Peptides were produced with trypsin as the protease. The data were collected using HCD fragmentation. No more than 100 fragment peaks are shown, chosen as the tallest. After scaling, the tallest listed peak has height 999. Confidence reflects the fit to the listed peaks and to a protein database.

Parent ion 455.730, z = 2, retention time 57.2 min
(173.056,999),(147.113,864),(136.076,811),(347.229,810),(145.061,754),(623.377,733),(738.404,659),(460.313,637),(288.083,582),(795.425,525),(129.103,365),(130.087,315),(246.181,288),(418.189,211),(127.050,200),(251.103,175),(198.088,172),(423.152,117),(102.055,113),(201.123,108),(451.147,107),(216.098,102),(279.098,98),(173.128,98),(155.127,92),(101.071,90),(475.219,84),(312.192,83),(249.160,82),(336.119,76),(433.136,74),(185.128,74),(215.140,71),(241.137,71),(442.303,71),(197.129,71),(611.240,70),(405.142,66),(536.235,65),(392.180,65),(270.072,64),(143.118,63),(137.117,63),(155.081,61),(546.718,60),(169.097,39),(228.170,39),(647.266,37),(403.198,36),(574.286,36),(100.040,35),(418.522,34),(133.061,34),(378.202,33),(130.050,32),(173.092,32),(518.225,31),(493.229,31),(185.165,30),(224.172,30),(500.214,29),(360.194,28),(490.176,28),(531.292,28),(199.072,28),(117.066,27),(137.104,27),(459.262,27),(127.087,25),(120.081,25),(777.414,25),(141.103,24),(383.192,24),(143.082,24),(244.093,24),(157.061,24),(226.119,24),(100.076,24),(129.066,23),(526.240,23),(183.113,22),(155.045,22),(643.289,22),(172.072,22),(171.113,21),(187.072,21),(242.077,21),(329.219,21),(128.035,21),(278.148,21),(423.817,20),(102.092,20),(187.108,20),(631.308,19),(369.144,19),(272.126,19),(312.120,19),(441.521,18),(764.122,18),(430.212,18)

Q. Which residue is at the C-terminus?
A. K, lysine.

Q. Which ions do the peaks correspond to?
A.
mz,ion
147.11,y1 +K
246.18,y2 +V
347.23,y3 +T
460.31,y4 +I
623.38,y5 +Y
312.19,y5^2
738.40,y6 +D
795.43,y7 +G
173.06,b2 +N[+0.9840]G
288.08,b3 +D
451.15,b4 +Y
129.10,y1-H2O
130.09,y1-NH3
228.17,y2-H2O
329.22,y3-H2O
442.30,y4-H2O
777.41,y7-H2O
155.05,b2-H2O
270.07,b3-H2O
433.14,b4-H2O
647.27,b6-H2O
145.06,a2
423.15,a4
173.13,internal TV-CO
183.11,internal TV-H2O
197.13,internal IT-H2O
201.12,internal TV
215.14,internal IT
251.10,internal DY-CO
279.10,internal DY
336.12,internal GDY
360.19,internal YIT-H2O
378.20,internal YIT
392.18,internal DYI
493.23,internal DYIT
136.08,imm Y

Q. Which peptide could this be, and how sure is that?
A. N[+0.9840]GDYITVK - 99%